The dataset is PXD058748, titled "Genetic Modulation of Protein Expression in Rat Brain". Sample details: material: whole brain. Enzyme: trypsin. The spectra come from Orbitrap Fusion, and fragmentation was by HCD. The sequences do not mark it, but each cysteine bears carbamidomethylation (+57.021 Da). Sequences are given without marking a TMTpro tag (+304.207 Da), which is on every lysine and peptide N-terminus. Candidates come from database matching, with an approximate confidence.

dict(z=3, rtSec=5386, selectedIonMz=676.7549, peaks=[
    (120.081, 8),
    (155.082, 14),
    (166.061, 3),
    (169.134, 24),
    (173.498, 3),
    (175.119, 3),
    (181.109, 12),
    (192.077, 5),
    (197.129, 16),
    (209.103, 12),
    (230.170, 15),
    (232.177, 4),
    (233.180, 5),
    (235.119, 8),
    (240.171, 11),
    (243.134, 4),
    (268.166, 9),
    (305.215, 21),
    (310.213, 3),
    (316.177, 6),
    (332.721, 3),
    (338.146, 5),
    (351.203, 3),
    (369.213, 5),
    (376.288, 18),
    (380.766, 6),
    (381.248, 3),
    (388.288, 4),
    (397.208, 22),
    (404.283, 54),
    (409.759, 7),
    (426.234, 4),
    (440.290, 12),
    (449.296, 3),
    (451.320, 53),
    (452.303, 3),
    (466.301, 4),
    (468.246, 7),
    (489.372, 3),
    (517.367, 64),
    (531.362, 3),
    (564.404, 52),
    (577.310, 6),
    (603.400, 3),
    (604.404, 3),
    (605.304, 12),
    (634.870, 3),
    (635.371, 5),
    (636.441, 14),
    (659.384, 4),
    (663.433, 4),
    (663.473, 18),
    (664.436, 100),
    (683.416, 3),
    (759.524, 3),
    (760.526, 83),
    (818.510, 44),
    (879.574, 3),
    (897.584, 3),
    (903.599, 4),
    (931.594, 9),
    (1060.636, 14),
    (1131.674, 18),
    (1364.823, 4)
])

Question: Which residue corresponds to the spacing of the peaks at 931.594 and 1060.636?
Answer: The residue matching the gap of 129.042 is glutamate (E), residue mass 129.043.

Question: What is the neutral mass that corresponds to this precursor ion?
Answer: Computed: 2027.243 Da. Method: (m/z − 1.00728) × 3.

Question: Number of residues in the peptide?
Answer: The peptide is 13 residues long.

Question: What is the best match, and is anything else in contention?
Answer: VLFPGIEAHPVLK
Conf.: confident, 99%

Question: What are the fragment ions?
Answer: 120.081 [immonium F] | 155.082 [int PG] | 169.134 [int PV-CO] | 181.109 [int AH-CO] | 197.129 [int PV] | 209.103 [int AH] | 235.119 [int HP] | 243.134 [int IE] | 268.166 [int PGI] | 305.215 [whole tag] | 310.213 [int PVL] | 338.146 [int EAH] | 376.288 [a1] | 380.766 [y4(2+)] | 397.208 [int PGIE] | 404.283 [b1] | 449.296 [y5(2+)] | 451.320 [y1] | 468.246 [int PGIEA] | 489.372 [a2] | 517.367 [b2] | 564.404 [y2] | 605.304 [int PGIEAH] | 634.870 [b9(2+)] | 636.441 [a3] | 663.473 [y3] | 664.436 [b3] | 760.526 [y4] | 818.510 [b5] | 897.584 [y5] | 903.599 [a6] | 931.594 [b6] | 1060.636 [b7] | 1131.674 [b8] | 1364.823 [y10]